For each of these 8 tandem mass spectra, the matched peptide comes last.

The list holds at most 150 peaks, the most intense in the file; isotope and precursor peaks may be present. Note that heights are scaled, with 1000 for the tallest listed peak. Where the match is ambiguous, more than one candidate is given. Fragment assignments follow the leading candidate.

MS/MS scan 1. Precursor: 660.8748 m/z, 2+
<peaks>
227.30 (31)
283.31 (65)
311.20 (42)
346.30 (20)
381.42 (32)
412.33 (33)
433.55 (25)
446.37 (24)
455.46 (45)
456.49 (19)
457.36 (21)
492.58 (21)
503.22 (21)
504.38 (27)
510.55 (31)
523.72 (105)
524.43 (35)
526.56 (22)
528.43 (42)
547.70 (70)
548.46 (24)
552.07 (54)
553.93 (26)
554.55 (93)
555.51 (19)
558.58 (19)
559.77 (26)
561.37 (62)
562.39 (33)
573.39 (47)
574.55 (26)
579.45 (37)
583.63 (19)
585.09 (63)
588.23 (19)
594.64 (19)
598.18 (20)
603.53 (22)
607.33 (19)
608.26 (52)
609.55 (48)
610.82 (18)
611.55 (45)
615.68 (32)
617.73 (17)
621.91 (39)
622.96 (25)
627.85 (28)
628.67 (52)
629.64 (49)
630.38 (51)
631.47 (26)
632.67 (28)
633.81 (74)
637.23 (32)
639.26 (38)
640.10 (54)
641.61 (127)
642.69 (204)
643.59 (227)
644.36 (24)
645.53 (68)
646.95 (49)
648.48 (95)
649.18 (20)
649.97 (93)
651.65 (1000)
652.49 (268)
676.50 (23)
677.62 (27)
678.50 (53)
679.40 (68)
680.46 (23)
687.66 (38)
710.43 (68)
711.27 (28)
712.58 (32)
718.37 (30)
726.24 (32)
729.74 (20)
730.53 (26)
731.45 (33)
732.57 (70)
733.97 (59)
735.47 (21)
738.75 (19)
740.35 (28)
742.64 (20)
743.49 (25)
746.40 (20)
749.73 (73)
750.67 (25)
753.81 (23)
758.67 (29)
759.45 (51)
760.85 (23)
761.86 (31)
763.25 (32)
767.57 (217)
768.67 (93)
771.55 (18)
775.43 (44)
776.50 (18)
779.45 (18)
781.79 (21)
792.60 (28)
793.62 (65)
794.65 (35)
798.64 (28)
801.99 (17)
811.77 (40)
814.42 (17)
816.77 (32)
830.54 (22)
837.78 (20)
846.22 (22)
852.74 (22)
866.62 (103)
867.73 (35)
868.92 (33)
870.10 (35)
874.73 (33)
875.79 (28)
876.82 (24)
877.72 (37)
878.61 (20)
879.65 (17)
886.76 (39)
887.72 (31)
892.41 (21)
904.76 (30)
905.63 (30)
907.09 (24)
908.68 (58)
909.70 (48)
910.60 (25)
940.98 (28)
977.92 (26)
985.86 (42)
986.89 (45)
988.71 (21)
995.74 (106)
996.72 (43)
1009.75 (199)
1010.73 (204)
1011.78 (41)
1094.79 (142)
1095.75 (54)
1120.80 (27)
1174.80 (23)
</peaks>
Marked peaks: y3 (381.42), y5 (609.55), y7 (767.57), y8 (866.62), y9 (995.74), y10 (1094.79), b2 (227.30), b4 (455.46), b5 (554.55), b6 (611.55), b7 (712.58), b11 (1174.80), b8-H2O (793.62), b10-H2O (1009.75), b10-NH3 (1010.73), a5 (526.56), precursor-H2O++ (651.65), b5 M+1 (555.51), y7 M+1 (768.67), b8-H2O M+1 (794.65), y8 M+1 (867.73), y9 M+1 (996.72), b10-NH3 M+1 (1011.78), y10 M+1 (1095.75)
Sequence: LLVEVGTVESFK (prob. 99%)

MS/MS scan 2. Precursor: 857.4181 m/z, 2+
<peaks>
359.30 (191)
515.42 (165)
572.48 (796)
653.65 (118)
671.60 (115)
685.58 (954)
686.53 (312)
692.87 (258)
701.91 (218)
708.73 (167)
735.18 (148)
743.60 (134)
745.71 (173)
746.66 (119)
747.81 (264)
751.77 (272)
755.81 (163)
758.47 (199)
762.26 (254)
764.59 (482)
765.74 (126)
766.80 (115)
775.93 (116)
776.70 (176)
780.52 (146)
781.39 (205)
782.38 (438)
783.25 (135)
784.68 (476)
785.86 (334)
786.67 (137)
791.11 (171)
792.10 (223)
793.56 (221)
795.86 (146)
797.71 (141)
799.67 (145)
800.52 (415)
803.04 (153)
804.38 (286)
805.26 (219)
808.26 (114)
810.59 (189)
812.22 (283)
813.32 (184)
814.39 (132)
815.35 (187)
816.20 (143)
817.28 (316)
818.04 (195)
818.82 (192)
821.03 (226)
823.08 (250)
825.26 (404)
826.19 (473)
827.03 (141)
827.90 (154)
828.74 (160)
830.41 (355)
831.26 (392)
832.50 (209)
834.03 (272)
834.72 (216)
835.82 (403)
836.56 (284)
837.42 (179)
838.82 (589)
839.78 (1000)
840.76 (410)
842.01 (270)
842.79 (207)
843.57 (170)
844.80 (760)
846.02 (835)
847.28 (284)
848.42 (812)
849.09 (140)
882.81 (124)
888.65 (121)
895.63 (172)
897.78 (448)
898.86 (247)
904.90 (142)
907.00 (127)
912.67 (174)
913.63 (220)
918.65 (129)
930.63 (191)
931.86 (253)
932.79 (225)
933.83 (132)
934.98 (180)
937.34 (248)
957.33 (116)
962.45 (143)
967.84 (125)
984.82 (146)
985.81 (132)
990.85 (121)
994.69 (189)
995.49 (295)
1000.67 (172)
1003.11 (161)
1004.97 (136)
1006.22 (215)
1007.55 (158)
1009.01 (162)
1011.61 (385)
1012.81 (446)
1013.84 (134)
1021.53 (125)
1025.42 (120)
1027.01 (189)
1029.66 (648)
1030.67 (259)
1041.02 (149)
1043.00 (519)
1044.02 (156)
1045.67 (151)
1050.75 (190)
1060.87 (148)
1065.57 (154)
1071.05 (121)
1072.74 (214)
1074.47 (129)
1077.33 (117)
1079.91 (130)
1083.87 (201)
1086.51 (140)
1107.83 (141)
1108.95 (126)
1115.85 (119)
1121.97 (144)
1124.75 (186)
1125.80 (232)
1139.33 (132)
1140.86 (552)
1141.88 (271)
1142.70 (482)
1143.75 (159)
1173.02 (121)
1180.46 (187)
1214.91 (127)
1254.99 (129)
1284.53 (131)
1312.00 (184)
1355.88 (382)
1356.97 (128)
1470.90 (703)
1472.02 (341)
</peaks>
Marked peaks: y3 (359.30), y5 (515.42), y6 (572.48), y7 (685.58), y8 (784.68), y9 (897.78), y11 (1083.87), y12 (1140.86), y16++ (764.59), b10 (930.63), b11 (1029.66), b12 (1142.70), b15 (1355.88), b16 (1470.90), b11-H2O (1011.61), b12-H2O (1124.75), precursor-H2O++ (848.42), y7 M+1 (686.53), y9 M+1 (898.86), b11 M+1 (1030.67), y12 M+1 (1141.88), b12 M+1 (1143.75), b15 M+1 (1356.97), b16 M+1 (1472.02)
Sequence: DATDGNGGELVLGGVDPK (prob. 99%)

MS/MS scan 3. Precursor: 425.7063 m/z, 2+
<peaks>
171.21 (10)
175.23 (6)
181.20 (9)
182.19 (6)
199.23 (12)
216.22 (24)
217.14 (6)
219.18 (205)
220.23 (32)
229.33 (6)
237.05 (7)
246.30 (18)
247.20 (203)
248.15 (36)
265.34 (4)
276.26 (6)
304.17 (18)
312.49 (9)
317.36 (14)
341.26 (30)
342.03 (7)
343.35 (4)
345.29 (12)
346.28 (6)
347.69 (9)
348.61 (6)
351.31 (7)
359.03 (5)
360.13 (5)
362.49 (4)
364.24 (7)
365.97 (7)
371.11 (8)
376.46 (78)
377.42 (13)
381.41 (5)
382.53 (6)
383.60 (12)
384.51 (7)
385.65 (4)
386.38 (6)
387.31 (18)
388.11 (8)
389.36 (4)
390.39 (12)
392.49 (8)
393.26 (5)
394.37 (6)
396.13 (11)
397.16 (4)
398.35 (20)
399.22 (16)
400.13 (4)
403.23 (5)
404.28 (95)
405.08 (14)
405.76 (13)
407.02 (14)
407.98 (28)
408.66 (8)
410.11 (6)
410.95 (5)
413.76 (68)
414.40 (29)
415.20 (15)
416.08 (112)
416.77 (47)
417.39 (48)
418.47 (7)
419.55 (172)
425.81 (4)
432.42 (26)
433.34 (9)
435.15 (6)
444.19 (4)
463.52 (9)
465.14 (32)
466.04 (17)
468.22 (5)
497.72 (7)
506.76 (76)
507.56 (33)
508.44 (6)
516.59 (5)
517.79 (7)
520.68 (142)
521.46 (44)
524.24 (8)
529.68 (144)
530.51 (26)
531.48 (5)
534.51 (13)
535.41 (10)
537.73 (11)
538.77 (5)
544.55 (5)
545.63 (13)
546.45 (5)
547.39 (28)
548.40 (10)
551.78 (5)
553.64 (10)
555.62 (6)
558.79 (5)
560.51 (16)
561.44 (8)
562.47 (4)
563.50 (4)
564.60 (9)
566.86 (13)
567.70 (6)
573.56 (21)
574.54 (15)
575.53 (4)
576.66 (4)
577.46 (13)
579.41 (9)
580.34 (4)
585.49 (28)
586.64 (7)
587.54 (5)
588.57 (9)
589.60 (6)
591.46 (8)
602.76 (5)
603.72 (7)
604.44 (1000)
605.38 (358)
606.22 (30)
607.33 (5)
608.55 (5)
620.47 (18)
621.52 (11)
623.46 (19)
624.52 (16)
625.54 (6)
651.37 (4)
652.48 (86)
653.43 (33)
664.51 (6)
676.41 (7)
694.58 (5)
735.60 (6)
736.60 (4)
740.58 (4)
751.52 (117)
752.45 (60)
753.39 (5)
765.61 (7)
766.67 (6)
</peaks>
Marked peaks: y4 (432.42), y5 (547.39), y6 (604.44), y7 (751.52), y7++ (376.46), b2 (247.20), y4-H2O (414.40), a2 (219.18), y4 M+1 (433.34), y5 M+1 (548.40), y7 M+1 (752.45)
Sequence: VFGDDAAR (prob. 99%)

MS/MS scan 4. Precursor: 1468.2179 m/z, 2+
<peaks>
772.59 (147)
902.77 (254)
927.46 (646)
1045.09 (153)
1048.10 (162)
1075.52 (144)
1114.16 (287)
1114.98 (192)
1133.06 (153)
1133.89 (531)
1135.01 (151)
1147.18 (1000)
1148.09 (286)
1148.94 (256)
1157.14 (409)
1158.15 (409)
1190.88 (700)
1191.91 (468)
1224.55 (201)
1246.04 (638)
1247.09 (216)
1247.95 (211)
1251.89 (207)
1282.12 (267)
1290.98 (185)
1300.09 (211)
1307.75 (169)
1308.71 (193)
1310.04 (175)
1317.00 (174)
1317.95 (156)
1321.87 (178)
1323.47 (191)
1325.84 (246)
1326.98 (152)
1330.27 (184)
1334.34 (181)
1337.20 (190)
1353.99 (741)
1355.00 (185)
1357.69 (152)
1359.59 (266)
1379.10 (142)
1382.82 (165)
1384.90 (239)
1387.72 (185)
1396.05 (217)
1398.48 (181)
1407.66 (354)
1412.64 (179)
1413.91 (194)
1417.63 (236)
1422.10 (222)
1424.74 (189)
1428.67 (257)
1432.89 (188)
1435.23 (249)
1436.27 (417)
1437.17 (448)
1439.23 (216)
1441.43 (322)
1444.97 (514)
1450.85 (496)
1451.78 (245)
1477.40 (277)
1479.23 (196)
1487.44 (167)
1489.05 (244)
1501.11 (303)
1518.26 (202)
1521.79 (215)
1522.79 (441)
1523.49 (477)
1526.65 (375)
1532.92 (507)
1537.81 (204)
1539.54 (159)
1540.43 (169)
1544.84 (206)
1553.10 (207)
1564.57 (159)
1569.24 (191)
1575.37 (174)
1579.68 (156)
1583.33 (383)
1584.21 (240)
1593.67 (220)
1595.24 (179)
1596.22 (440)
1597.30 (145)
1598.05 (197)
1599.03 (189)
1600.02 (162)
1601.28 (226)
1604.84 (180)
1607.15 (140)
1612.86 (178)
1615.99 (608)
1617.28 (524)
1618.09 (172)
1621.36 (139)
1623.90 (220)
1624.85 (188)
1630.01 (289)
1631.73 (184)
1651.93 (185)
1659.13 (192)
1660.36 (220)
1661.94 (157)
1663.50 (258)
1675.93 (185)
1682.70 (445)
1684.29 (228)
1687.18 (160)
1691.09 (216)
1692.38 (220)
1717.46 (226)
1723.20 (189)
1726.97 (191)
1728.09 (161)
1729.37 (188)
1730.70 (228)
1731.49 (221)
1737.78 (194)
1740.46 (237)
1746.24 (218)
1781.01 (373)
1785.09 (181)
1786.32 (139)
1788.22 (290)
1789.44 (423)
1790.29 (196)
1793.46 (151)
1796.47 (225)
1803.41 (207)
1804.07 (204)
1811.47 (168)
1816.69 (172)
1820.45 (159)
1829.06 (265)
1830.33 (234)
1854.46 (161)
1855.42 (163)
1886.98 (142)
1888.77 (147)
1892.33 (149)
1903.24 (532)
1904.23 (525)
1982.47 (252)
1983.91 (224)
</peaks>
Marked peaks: y7 (772.59), y10 (1133.89), y11 (1190.88), y12 (1353.99), y13 (1501.11), y14 (1615.99), y15 (1687.18), y16 (1788.22), y17 (1903.24), b9-H2O (902.77), y10 M+1 (1135.01), y11 M+1 (1191.91), y12 M+1 (1355.00), y17 M+1 (1904.23)
Sequence: TAIESGITFLDTADM(ox)YGPYTNEILVGK (prob. 90%)

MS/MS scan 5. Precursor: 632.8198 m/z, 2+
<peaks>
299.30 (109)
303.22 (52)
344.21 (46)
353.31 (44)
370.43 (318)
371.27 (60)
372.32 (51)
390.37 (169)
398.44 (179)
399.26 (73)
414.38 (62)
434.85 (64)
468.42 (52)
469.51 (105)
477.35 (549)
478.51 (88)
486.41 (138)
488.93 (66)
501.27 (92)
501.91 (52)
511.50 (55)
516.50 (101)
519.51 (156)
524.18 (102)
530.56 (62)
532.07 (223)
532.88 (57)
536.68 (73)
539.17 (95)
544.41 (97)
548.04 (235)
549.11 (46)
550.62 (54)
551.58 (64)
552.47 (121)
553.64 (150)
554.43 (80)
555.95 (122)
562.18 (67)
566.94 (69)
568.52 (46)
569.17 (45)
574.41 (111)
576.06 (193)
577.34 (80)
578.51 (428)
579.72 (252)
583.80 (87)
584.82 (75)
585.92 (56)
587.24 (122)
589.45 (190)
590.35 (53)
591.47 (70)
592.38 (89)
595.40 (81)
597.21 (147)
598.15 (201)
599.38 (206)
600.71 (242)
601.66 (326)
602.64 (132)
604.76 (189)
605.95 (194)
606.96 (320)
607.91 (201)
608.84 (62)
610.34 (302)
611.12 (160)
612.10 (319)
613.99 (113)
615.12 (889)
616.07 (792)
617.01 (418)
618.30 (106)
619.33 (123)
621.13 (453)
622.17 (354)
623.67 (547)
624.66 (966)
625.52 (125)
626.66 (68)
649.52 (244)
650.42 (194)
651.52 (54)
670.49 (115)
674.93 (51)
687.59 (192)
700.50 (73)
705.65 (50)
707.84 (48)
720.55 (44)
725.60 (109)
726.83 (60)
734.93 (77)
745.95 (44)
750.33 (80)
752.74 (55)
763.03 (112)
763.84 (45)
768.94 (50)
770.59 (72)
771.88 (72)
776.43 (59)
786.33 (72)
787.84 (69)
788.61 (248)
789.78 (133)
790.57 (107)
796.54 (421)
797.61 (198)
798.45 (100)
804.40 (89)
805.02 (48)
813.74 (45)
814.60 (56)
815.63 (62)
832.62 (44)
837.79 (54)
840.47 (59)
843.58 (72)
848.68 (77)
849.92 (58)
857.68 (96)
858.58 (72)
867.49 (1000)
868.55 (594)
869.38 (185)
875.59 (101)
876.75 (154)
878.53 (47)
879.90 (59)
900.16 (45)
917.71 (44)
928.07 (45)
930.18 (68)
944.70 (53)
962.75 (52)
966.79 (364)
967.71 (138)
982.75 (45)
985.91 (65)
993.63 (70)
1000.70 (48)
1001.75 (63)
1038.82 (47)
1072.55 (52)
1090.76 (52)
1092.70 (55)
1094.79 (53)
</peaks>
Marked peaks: y2 (303.22), y3 (390.37), y4 (477.35), y5 (578.51), y6 (649.52), y7 (796.54), y8 (867.49), y9 (966.79), y10++ (519.51), y11 (1094.79), y11++ (548.04), b4 (299.30), b5 (398.44), b6 (469.51), b8 (687.59), b9 (788.61), b10 (875.59), b11 (962.75), b12 (1090.76), b9-H2O (770.59), b10-H2O (857.68), b11-H2O (944.70), a5 (370.43), precursor-H2O++ (623.67), y4 M+1 (478.51), b9 M+1 (789.78), y7 M+1 (797.61), y8 M+1 (868.55), y9 M+1 (967.71)
Sequence: GLGAVAM(ox)ATSSQR (prob. 99%)

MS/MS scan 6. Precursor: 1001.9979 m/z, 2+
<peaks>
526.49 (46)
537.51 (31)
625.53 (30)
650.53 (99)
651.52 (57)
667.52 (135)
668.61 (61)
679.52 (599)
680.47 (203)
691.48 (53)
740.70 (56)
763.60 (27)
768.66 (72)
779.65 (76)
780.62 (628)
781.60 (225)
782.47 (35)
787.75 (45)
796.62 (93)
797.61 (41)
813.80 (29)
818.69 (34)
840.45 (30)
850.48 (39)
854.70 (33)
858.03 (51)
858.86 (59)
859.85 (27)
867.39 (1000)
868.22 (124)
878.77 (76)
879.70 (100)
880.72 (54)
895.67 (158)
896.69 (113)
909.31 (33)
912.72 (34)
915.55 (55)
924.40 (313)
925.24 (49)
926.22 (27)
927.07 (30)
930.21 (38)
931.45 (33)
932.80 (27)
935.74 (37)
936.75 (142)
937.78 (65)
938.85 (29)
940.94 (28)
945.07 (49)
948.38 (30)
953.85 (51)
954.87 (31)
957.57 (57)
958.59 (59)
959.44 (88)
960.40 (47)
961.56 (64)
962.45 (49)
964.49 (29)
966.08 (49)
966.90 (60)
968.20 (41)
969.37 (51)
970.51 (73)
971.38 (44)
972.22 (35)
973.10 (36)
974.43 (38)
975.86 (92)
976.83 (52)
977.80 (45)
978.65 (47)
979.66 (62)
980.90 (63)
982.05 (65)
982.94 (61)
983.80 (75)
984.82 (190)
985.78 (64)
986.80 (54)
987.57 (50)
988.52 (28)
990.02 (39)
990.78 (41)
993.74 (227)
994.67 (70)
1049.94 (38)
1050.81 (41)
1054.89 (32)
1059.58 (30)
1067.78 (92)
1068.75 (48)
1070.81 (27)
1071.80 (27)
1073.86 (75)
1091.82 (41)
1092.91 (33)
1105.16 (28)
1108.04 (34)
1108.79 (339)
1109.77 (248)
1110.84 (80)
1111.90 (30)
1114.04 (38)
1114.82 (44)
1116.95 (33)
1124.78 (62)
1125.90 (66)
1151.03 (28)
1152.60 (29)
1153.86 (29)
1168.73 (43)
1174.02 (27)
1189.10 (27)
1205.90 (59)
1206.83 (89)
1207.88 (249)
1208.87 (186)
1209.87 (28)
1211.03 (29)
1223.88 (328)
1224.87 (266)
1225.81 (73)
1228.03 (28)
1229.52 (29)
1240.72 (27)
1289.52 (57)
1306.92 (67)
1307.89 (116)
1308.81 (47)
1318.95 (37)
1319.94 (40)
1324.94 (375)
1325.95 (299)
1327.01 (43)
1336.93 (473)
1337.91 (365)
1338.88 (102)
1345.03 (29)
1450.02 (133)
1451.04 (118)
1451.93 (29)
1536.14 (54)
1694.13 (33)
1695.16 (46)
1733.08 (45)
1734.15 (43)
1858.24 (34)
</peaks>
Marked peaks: y6 (679.52), y7 (780.62), y8 (879.70), y9 (936.75), y11 (1108.79), y12 (1207.88), y13 (1336.93), y14 (1450.02), y16 (1733.08), y16++ (867.39), y17++ (924.40), b6 (667.52), b7 (796.62), b8 (895.67), b10 (1067.78), b11 (1124.78), b12 (1223.88), b13 (1324.94), b17 (1694.13), y7-NH3 (763.60), y13-H2O (1318.95), b5-NH3 (537.51), b6-NH3 (650.53), b7-NH3 (779.65), b8-NH3 (878.77), b10-NH3 (1050.81), b12-H2O (1205.90), b12-NH3 (1206.83), b13-H2O (1306.92), b13-NH3 (1307.89), a5 (526.49), a7 (768.66), b6 M+1 (668.61), y6 M+1 (680.47), y7 M+1 (781.60), b7 M+1 (797.61), y8 M+1 (880.72), b8 M+1 (896.69), y9 M+1 (937.78), b10 M+1 (1068.75), y11 M+1 (1109.77), y12 M+1 (1208.87), b12 M+1 (1224.87), b13-NH3 M+1 (1308.81), b13 M+1 (1325.95), y13 M+1 (1337.91), y14 M+1 (1451.04), y16 M+1 (1734.15)
Sequence: GVNPWIEVDGGVTPSNAYK (prob. 99%)

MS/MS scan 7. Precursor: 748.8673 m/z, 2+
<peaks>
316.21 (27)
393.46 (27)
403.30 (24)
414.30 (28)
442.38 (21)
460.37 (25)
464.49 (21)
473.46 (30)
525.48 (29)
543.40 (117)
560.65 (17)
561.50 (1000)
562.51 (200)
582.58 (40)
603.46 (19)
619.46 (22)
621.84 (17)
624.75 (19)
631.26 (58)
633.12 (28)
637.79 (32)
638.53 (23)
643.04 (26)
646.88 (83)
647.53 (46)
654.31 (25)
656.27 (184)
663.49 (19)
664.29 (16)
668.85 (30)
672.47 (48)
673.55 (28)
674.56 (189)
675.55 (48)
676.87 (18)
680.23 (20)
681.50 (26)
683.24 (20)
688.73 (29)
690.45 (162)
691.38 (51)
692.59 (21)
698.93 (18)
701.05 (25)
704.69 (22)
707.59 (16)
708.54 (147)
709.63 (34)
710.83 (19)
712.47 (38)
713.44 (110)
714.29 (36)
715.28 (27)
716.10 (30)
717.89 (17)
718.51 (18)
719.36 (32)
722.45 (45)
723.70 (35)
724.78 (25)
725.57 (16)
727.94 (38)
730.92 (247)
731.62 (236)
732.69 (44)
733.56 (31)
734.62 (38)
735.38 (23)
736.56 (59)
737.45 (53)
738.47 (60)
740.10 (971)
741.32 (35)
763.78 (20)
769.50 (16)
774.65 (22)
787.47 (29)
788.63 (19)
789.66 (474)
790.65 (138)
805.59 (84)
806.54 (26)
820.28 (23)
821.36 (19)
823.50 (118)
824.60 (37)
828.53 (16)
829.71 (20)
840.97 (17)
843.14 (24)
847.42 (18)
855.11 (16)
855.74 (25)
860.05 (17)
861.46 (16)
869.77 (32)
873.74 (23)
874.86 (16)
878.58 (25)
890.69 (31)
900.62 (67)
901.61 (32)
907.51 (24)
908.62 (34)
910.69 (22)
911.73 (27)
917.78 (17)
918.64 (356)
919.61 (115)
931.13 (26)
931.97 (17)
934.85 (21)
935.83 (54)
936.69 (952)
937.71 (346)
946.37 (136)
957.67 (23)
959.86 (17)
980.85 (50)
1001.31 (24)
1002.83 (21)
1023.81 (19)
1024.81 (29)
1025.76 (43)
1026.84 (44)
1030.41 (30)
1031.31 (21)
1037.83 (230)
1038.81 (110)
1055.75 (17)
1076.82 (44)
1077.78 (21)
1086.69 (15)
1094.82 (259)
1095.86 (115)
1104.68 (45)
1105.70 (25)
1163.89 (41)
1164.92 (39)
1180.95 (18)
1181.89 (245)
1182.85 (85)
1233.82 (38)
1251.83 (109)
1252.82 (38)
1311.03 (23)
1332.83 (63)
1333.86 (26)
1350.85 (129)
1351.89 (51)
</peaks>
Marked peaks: y3 (393.46), y4 (464.49), y6 (674.56), y7 (789.66), y8 (936.69), y9 (1037.83), y10 (1094.82), y11 (1181.89), y12++ (656.27), y13++ (713.44), b4 (403.30), b5 (460.37), b7 (708.54), b8 (823.50), b11 (1104.68), b12 (1251.83), b13 (1350.85), y10-H2O (1076.82), y11-H2O (1163.89), b5-H2O (442.38), b6-H2O (543.40), b7-H2O (690.45), b8-H2O (805.59), b9-H2O (918.64), b12-H2O (1233.82), b13-H2O (1332.83), y5 or b6 (561.50), precursor-H2O++ (740.10), y6 M+1 (675.55), b7-H2O M+1 (691.38), b7 M+1 (709.63), y7 M+1 (790.65), b8-H2O M+1 (806.54), b8 M+1 (824.60), b9-H2O M+1 (919.61), y8 M+1 (937.71), y9 M+1 (1038.81), y10 M+1 (1095.86), b11 M+1 (1105.70), y11 M+1 (1182.85), b12 M+1 (1252.82), b13-H2O M+1 (1333.86), b13 M+1 (1351.89)
Sequence: ADESGTFDIPAFVK (prob. 99%)

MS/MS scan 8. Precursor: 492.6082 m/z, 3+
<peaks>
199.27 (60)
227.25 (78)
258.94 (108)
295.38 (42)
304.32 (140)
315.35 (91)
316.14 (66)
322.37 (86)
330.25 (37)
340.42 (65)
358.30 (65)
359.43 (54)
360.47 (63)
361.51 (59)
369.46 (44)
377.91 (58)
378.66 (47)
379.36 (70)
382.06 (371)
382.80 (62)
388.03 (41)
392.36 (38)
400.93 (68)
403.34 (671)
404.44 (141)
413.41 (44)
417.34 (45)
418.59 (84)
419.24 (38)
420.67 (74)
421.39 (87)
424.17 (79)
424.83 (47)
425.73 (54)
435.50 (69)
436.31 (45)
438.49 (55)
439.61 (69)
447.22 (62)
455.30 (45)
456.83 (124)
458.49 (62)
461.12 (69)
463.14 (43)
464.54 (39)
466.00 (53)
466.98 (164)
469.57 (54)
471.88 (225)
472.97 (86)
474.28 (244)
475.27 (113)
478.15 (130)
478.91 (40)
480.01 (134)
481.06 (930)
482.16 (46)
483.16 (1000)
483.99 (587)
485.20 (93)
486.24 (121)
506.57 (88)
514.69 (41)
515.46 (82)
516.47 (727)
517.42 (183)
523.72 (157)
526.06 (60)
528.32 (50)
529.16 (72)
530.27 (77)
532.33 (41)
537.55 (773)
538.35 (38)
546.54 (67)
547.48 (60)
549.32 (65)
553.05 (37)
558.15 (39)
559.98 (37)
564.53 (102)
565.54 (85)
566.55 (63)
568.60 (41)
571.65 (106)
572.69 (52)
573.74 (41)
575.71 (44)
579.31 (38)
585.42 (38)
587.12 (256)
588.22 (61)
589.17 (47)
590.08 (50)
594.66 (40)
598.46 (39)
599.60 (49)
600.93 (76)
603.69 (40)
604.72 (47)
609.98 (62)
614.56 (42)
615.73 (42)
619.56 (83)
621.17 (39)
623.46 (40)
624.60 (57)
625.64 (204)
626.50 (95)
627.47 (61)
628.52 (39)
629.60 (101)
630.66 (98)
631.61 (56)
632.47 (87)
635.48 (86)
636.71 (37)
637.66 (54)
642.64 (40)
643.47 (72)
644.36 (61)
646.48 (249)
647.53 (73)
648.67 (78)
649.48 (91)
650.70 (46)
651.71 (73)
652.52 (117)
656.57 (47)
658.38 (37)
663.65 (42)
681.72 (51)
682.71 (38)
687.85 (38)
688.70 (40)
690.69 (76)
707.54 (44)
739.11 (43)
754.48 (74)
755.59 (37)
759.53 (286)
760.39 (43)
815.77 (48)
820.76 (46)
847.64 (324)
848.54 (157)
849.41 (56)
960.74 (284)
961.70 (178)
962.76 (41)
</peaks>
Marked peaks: y2 (304.32), y3 (403.34), y4 (516.47), y4++ (258.94), y5 (629.60), y5++ (315.35), y10++ (625.64), b5 (585.42), b7 (847.64), b8 (960.74), b8++ (481.06), b9++ (537.55), b10++ (587.12), y6-NH3 (759.53), b8-H2O++ (471.88), y3 M+1 (404.44), y4 M+1 (517.42), y6-NH3 M+1 (760.39), b7 M+1 (848.54), b8 M+1 (961.70)
Sequence: LLKDDDFLLVER (prob. 98%)

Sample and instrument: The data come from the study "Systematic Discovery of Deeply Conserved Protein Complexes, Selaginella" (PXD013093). The biological material was derived from Selaginella moellendorffii. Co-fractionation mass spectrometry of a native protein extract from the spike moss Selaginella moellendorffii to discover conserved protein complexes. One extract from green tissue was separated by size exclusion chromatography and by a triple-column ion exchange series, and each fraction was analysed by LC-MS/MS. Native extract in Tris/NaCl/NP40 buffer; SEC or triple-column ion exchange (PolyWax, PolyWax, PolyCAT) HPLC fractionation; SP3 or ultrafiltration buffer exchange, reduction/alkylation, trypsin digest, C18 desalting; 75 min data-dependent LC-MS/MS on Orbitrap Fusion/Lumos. Digestion of the proteins employed trypsin. Instrument for these spectra: Orbitrap Fusion Lumos. Fragment m/z values are accurate only to about 0.5.